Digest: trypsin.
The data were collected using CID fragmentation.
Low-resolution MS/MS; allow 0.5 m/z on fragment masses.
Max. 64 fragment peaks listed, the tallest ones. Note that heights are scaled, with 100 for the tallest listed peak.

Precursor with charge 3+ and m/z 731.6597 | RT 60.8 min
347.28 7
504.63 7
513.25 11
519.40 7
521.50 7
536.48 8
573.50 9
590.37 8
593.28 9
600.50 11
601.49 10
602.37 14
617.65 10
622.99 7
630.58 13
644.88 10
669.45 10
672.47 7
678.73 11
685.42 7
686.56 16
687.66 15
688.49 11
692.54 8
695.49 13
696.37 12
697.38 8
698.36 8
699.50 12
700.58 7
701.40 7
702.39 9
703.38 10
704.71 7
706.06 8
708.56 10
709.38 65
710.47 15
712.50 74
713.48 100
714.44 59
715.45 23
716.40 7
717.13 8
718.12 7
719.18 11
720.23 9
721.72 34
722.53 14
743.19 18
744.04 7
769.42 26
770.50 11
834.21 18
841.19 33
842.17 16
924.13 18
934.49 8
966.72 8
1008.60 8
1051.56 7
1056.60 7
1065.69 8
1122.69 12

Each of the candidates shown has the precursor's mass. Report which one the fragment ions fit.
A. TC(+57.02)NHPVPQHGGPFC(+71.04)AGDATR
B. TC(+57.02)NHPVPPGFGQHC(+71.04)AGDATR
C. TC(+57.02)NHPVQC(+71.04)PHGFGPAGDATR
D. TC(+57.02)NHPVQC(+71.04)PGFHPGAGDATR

A - TC(+57.02)NHPVPQHGGPFC(+71.04)AGDATR.

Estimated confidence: 0.90
What each peak is: 347.28 [y(3)], 519.40 [y(5)], 590.37 [y(6)], 1008.60 [y(9)], 1122.69 [y(11)], 630.58 [y(12)(2+)], 743.19 [y(14)(2+)], 841.19 [y(16)(2+)], 966.72 [y(18)(2+)], 644.88 [y(18)(3+)], 513.25 [b(4)], 709.38 [b(6)], 934.49 [b(8)], 536.48 [b(9)(2+)], 924.13 [b(17)(2+)], 685.42 [y(13)-H2O(2+)], 593.28 [b(11)(2+) or b(5)-NH3], 710.47 [b(6) iso1]